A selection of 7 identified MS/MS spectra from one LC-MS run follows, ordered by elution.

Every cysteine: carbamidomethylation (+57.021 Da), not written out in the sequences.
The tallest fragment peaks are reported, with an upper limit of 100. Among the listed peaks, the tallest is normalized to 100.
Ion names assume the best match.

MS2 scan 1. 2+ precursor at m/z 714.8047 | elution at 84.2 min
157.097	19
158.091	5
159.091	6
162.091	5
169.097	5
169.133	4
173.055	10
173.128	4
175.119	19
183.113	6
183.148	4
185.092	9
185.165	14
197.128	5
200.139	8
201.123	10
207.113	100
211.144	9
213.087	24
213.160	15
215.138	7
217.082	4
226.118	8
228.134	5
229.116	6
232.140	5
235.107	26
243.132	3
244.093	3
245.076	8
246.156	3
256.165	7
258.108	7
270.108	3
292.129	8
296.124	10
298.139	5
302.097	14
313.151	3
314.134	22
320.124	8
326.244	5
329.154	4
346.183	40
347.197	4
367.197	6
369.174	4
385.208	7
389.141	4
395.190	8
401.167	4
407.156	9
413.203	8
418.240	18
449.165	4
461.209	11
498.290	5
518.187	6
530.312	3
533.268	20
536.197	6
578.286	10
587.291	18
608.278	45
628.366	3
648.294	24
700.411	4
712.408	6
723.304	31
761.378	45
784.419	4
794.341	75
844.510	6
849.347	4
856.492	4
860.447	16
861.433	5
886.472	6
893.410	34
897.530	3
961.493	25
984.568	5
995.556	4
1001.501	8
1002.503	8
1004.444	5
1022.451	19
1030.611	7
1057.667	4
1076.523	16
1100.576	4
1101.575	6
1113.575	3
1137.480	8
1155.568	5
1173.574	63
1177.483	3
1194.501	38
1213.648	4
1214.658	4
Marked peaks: 175.119 -> y1, 232.140 -> y2, 346.183 -> y3, 461.209 -> y4, 608.278 -> y5, 723.304 -> y6, 794.341 -> y7, 893.410 -> y8, 1022.451 -> y9, 1137.480 -> y10, 1194.501 -> y11, 235.107 -> b2, 292.129 -> b3, 407.156 -> b4, 536.197 -> b5, 158.091 -> y1-NH3, 329.154 -> y3-NH3, 1004.444 -> y9-H2O, 1177.483 -> y11-NH3, 389.141 -> b4-H2O, 518.187 -> b5-H2O, 207.113 -> a2, 173.055 -> int(GD), 201.123 -> int(EV-CO), 217.082 -> int(DE-CO), 229.116 -> int(EV), 245.076 -> int(DE), 302.097 -> int(GDE), 320.124 -> int(FGD), 401.167 -> int(GDEV), 449.165 -> int(FGDE)
Hits:
  SFGDEVADFDNGR: very strong
Molecular formula: C60H85N17O24; Error: -0.3 ppm; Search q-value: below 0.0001

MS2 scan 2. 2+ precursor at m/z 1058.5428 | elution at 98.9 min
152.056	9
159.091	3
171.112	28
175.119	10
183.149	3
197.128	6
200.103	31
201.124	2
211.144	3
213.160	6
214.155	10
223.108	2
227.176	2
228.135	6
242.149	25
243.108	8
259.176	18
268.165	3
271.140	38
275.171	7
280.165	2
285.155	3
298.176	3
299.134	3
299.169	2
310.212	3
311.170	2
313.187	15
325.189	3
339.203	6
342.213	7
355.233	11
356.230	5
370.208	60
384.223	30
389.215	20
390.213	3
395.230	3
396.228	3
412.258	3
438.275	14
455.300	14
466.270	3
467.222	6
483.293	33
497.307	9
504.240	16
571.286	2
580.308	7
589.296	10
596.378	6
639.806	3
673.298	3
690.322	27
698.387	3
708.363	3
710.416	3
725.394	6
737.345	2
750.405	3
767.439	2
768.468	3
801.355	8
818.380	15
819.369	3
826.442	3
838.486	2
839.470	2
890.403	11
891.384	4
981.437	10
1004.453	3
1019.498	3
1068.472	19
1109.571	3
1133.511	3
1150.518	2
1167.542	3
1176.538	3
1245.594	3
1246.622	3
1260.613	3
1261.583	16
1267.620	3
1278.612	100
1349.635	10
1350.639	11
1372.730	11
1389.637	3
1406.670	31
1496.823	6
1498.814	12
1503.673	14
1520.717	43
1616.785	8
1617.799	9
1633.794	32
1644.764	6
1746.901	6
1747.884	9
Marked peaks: 275.171 -> y3, 389.215 -> y4, 504.240 -> y5, 690.322 -> y6, 818.380 -> y7, 981.437 -> y8, 1068.472 -> y9, 1278.612 -> y11, 639.806 -> y11++, 1349.635 -> y12, 1406.670 -> y13, 1520.717 -> y14, 1633.794 -> y15, 1746.901 -> y16, 171.112 -> b2, 242.149 -> b3, 370.208 -> b4, 483.293 -> b5, 596.378 -> b6, 710.416 -> b7, 767.439 -> b8, 838.486 -> b9, 201.124 -> y2-NH3, 673.298 -> y6-NH3, 801.355 -> y7-NH3, 1260.613 -> y11-H2O, 1261.583 -> y11-NH3, 1389.637 -> y13-NH3, 1503.673 -> y14-NH3, 1616.785 -> y15-NH3, 466.270 -> b5-NH3, 750.405 -> b8-NH3, 214.155 -> a3, 342.213 -> a4, 455.300 -> a5, 183.149 -> int(PL-CO), 200.103 -> int(AQ), 211.144 -> int(PL), 227.176 -> int(II), 228.135 -> int(IN), 243.108 -> int(NGA), 271.140 -> int(AAQ), 280.165 -> int(PLS-H2O), 285.155 -> int(ING), 298.176 -> int(PLS), 313.187 -> int(AQI), 339.203 -> int(GAPL), 355.233 -> int(QII), 384.223 -> int(AAQI), 589.296 -> int(PLSYQ), 159.091 -> imm W, 1350.639 -> y12 M+1, 1617.799 -> y15-NH3 M+1
Hits:
  VAAQIINGAPLSYQWDNGAK: very strong
Molecular formula: C95H146N26O29; Error: -1.8 ppm; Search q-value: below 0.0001

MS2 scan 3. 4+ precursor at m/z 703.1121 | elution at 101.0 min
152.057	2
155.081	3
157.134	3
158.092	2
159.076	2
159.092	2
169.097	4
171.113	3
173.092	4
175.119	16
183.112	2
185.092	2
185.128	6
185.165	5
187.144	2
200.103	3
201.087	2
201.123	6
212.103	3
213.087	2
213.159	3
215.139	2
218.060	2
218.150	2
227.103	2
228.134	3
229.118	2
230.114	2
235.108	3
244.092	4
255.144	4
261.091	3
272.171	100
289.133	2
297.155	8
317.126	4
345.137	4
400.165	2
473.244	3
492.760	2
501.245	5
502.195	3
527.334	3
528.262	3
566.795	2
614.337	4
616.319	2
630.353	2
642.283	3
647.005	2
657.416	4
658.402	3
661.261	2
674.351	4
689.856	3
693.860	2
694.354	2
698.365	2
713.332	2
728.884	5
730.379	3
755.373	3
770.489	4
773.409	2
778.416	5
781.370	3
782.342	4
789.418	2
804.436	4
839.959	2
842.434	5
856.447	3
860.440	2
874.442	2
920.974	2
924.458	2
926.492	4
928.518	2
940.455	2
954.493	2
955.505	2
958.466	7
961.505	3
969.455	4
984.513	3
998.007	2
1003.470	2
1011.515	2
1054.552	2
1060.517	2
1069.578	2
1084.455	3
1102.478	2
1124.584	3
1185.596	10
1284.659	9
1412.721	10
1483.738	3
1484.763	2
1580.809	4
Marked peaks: 175.119 -> y1, 272.171 -> y2, 730.379 -> y6, 728.884 -> y13++, 778.416 -> y14++, 926.492 -> y17++, 185.128 -> b2, 614.337 -> b6, 958.466 -> b10, 158.092 -> y1-NH3, 255.144 -> y2-NH3, 954.493 -> y9-NH3, 940.455 -> b10-H2O, 157.134 -> a2, 212.103 -> int(TGA-H2O), 230.114 -> int(TGA), 244.092 -> int(GAD), 297.155 -> int(PAQ), 317.126 -> int(CGV), 955.505 -> y9-NH3 M+1
Hits:
  LAICGVTGADPAQVMTRPAVAETIDPR: strong
Molecular formula: C119H201N35O39S2; Error: -2.5 ppm; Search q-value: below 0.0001

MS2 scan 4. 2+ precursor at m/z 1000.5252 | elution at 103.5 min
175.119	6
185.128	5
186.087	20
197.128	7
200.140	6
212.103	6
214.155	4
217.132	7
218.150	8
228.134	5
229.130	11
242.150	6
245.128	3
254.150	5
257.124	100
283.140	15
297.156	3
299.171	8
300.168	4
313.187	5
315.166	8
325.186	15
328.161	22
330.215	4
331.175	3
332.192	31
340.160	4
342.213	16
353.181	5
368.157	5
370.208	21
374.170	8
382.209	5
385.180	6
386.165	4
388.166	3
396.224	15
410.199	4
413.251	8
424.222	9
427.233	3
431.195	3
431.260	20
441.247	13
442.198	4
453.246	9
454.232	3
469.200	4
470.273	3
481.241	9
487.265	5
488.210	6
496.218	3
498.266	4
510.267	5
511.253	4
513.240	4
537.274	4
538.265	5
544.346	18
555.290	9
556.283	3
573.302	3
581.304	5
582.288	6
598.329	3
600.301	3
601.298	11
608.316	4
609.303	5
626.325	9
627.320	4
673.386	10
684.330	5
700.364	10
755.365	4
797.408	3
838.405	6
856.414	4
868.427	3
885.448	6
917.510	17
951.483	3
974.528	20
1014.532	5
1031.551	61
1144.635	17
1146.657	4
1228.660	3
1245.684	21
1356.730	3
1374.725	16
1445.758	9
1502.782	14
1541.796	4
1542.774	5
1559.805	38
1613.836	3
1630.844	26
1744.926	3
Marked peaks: 218.150 -> y2, 332.192 -> y3, 431.260 -> y4, 544.346 -> y5, 673.386 -> y6, 917.510 -> y8, 974.528 -> y9, 1031.551 -> y10, 1144.635 -> y11, 1245.684 -> y12, 1374.725 -> y13, 1445.758 -> y14, 1502.782 -> y15, 1559.805 -> y16, 1630.844 -> y17, 257.124 -> b3, 370.208 -> b4, 441.247 -> b5, 498.266 -> b6, 555.290 -> b7, 626.325 -> b8, 755.365 -> b9, 856.414 -> b10, 200.140 -> y2-H2O, 315.166 -> y3-NH3, 413.251 -> y4-H2O, 1014.532 -> y10-NH3, 1228.660 -> y12-NH3, 1541.796 -> y16-H2O, 1542.774 -> y16-NH3, 353.181 -> b4-NH3, 424.222 -> b5-NH3, 481.241 -> b6-NH3, 537.274 -> b7-H2O, 538.265 -> b7-NH3, 608.316 -> b8-H2O, 609.303 -> b8-NH3, 838.405 -> b10-H2O, 951.483 -> b11-H2O, 229.130 -> a3, 342.213 -> a4, 470.273 -> a6, 598.329 -> a8, 185.128 -> int(IA), 186.087 -> int(GQ), 212.103 -> int(GGP), 214.155 -> int(QI-CO), 217.132 -> int(PF-CO), 228.134 -> int(IGG), 242.150 -> int(QI), 245.128 -> int(PF), 299.171 -> int(GQI), 313.187 -> int(QIA), 325.186 -> int(IGGP), 374.170 -> int(PFE), 431.195 -> int(GPFE), 700.364 -> int(PFELVN)
Hits:
  AGQIAGGAETIGGPFELVNAK: very strong
Molecular formula: C88H142N24O29; Error: -0.8 ppm; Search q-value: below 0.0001

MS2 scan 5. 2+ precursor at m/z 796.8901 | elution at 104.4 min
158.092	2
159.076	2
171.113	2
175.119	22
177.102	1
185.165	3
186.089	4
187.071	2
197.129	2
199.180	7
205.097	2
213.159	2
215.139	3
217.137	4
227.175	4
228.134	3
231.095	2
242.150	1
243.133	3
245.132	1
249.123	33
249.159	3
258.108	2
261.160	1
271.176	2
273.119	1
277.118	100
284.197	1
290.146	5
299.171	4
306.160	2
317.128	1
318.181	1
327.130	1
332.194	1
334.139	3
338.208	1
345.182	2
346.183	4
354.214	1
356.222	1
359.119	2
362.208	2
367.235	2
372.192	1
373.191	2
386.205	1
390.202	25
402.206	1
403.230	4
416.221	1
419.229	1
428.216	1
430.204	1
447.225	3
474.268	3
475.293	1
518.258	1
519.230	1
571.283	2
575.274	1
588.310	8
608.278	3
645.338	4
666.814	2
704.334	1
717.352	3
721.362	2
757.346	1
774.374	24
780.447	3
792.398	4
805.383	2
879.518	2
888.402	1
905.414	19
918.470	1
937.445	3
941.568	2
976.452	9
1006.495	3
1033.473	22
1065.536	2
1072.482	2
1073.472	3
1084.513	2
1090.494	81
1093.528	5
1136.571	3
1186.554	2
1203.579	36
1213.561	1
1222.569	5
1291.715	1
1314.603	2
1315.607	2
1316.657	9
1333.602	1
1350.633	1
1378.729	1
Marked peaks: 175.119 -> y1, 290.146 -> y2, 403.230 -> y3, 474.268 -> y4, 588.310 -> y5, 717.352 -> y6, 774.374 -> y7, 905.414 -> y8, 976.452 -> y9, 1033.473 -> y10, 1090.494 -> y11, 1203.579 -> y12, 1316.657 -> y13, 277.118 -> b2, 390.202 -> b3, 158.092 -> y1-NH3, 273.119 -> y2-NH3, 386.205 -> y3-NH3, 571.283 -> y5-NH3, 757.346 -> y7-NH3, 1072.482 -> y11-H2O, 1073.472 -> y11-NH3, 1186.554 -> y12-NH3, 372.192 -> b3-H2O, 249.123 -> a2, 362.208 -> a3, 159.076 -> int(GE-CO), 171.113 -> int(LG), 186.089 -> int(NA), 187.071 -> int(GE), 199.180 -> int(IL-CO), 215.139 -> int(EI-CO), 227.175 -> int(IL), 228.134 -> int(LGG), 243.133 -> int(EI), 284.197 -> int(ILG), 299.171 -> int(NAL), 317.128 -> int(GGAM), 428.216 -> int(ENAL)
Hits:
  FEILGGAMGENALDR: very strong
Molecular formula: C68H109N19O23S; Error: -0.5 ppm; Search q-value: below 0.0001
Likely interfering peptide: MLQESVDALFDNGR/2 at m/z 797.88, with 245.132 -> b2, 346.183 -> y3, 373.191 -> b3, 608.278 -> y5, 721.362 -> y6, 792.398 -> y7, 1006.495 -> y9, 1093.528 -> y10, 1222.569 -> y11, 1350.633 -> y12

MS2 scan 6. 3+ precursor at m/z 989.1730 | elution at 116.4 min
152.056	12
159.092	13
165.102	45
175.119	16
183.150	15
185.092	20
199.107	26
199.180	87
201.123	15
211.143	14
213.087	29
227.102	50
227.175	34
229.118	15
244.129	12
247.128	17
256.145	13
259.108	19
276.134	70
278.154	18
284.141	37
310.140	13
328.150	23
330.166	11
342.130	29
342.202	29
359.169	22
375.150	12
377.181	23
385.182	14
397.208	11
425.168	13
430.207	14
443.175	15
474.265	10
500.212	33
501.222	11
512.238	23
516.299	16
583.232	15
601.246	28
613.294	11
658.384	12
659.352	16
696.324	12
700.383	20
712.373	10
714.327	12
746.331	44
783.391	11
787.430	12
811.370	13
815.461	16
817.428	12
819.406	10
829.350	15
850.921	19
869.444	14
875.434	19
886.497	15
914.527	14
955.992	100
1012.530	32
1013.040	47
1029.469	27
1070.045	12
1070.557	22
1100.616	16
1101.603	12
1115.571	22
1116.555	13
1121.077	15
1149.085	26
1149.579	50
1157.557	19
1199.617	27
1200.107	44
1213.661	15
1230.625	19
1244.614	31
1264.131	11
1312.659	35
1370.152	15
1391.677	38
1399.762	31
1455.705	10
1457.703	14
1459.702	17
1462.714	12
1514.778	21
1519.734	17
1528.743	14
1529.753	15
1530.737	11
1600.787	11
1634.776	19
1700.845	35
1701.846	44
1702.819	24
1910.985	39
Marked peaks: 278.154 -> y2, 659.352 -> y6, 815.461 -> y7, 914.527 -> y8, 1100.616 -> y9, 1399.762 -> y12, 700.383 -> y12++, 1514.778 -> y13, 1700.845 -> y15, 850.921 -> y15++, 1910.985 -> y17, 955.992 -> y17++, 1012.530 -> y18++, 1070.045 -> y19++, 1149.085 -> y21++, 1199.617 -> y22++, 1264.131 -> y23++, 1312.659 -> y24++, 875.434 -> y24+++, 1370.152 -> y25++, 227.175 -> b2, 342.202 -> b3, 199.180 -> a2, 310.140 -> int(PET-H2O), 328.150 -> int(PET), 330.166 -> int(TDL), 342.130 -> int(DPE), 375.150 -> int(TGTD), 397.208 -> int(PLGE), 443.175 -> int(DPET), 512.238 -> int(PLGED), 601.246 -> int(PETGTD), 159.092 -> imm W, 1013.040 -> y18++ M+1, 1149.579 -> y21++ M+1, 1701.846 -> y15 M+1
Hits:
  IIDPETGTDLPLGEDGELWVRGPQVMK: very strong
Molecular formula: C131H209N33O43S; Error: +2.3 ppm; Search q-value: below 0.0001
Likely interfering peptide: FQTAASNVKPWPWTDLD/2 at m/z 988.48, with 247.128 -> y2, 276.134 -> b2, 377.181 -> b3, 819.406 -> b8, 1029.469 -> y8, 1157.557 -> y9, 1230.625 -> b11, 1457.703 -> y12, 1528.743 -> y13

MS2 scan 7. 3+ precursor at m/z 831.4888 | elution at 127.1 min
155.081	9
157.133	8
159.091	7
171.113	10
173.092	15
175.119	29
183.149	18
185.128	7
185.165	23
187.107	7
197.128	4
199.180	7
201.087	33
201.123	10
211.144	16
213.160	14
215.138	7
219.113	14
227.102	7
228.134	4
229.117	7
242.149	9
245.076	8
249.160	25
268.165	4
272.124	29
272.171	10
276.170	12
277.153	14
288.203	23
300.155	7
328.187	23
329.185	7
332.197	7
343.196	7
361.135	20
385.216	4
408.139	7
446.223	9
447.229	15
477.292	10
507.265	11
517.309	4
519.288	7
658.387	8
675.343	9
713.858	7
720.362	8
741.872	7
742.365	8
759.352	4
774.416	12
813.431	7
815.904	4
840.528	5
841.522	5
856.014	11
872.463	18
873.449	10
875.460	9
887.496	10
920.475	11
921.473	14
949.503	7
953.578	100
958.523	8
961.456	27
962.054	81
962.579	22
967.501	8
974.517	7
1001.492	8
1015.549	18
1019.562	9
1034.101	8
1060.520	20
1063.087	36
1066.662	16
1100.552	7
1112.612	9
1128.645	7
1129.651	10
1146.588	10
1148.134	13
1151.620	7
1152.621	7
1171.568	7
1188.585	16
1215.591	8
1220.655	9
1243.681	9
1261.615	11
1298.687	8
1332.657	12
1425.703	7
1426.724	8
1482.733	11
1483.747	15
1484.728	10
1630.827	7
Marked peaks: 175.119 -> y1, 953.578 -> y8, 477.292 -> y8++, 1066.662 -> y9, 213.160 -> b2, 328.187 -> b3, 813.431 -> b7, 967.501 -> b9, 1151.620 -> b11, 1298.687 -> b12, 949.503 -> b9-H2O, 185.165 -> a2, 242.149 -> int(GLA), 268.165 -> int(PGL), 332.197 -> int(LAF), 343.196 -> int(DVK), 1152.621 -> b11 M+1
Hits:
  VIDVKEEPGLAFKIPLIQEVVR: strong
Molecular formula: C116H194N28O32; Error: +1.3 ppm; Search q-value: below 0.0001
Likely interfering peptide: IYEDEPLFGPLDVELHDQGFR/3 at m/z 830.40, with 277.153 -> b2, 507.265 -> y4, 759.352 -> y6, 1100.552 -> y9, 1425.703 -> y12, 1482.733 -> y13

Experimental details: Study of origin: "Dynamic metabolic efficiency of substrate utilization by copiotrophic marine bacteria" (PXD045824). Organisms in this study: Alteromonas macleodii and Ruegeria pomeroyi DSS-3. Peptides were generated by digestion with trypsin. Instrument used: Orbitrap Fusion.